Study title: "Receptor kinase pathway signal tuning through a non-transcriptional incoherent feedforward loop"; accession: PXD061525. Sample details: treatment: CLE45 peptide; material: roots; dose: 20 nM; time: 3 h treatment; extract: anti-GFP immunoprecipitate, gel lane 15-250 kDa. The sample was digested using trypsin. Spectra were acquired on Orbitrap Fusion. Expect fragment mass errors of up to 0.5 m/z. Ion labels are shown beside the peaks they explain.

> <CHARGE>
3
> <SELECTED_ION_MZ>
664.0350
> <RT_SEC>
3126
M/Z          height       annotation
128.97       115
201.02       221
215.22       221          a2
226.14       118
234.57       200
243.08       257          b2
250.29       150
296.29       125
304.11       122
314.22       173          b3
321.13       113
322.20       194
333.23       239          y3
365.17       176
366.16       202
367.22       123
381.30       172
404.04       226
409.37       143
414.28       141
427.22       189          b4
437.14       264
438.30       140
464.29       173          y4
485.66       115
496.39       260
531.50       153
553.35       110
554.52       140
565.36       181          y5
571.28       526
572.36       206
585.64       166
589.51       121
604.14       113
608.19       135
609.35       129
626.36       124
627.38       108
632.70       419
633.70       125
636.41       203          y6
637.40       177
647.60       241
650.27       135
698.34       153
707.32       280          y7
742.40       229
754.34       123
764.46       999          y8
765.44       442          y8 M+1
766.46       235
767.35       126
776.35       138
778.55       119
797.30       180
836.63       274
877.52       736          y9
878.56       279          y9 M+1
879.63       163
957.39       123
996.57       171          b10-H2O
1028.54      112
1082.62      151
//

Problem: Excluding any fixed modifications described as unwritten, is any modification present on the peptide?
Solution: No, none.

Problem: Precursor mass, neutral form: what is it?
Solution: 1989.083 Da. Working: subtract the proton mass 1.00728 from the m/z, then multiply by 3.

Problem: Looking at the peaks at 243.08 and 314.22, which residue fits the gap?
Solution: Subtraction gives 71.14, which matches the residue mass of alanine (A) (71.04).

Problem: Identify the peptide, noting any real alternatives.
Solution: ELALSLASQTVLGAATMVSK
Confidence in the match: 0.99
Other contenders: n/a

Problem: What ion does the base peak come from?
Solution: The identity of the m/z 764.46 peak is y8: the last 8 residues (GAATMVSK), charge 1+.

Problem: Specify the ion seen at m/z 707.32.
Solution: Assignment for m/z 707.32: y7, i.e. the last 7 residues (AATMVSK), charge 1+.